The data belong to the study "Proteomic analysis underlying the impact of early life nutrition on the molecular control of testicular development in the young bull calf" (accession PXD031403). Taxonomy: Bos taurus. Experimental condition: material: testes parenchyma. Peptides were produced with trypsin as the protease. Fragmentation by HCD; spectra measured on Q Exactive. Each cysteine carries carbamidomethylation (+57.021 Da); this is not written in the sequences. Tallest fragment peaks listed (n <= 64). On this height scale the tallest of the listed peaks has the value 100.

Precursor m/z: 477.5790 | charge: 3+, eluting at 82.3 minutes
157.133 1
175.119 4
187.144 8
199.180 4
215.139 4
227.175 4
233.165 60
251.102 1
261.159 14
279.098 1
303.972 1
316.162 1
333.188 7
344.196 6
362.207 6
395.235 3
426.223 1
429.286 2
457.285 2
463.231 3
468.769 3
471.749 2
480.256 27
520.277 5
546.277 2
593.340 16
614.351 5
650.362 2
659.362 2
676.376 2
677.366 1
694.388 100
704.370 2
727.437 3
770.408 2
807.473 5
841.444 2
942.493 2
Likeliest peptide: YDIPPWLAYHR (prob. 0.90)
Chemical formula: C70H95N17O16
Calculated mass: 1429.7143 Da
Precursor mass error: +0.6 ppm
Share of listed intensity explained: 6%
Bonds covered: 6 of 10
Organism: Bos taurus
Neutral mass: 1429.715 Da
Peak annotations:
157.133 1 n/a
175.119 4 y1+
187.144 8 n/a
199.180 4 n/a
215.139 4 n/a
227.175 4 n/a
233.165 60 n/a
251.102 1 a2+
261.159 14 n/a
279.098 1 b2+
303.972 1 n/a
316.162 1 n/a
333.188 7 n/a
344.196 6 n/a
362.207 6 n/a
395.235 3 n/a
426.223 1 n/a
429.286 2 n/a
457.285 2 n/a
463.231 3 n/a
468.769 3 n/a
471.749 2 y7++
480.256 27 n/a
520.277 5 y8++
546.277 2 y4+
593.340 16 n/a
614.351 5 n/a
650.362 2 n/a
659.362 2 y5+
676.376 2 n/a
677.366 1 n/a
694.388 100 n/a
704.370 2 n/a
727.437 3 n/a
770.408 2 n/a
807.473 5 n/a
841.444 2 n/a
942.493 2 y7+
Further peaks fit a co-eluting peptide: FITIFGTR, 2+, precursor 477.77. Ions: b2+ 261.159, y3+ 333.188, b3+ 362.207, y4+ 480.256, y5+ 593.340, y6+ 694.388, y7+ 807.473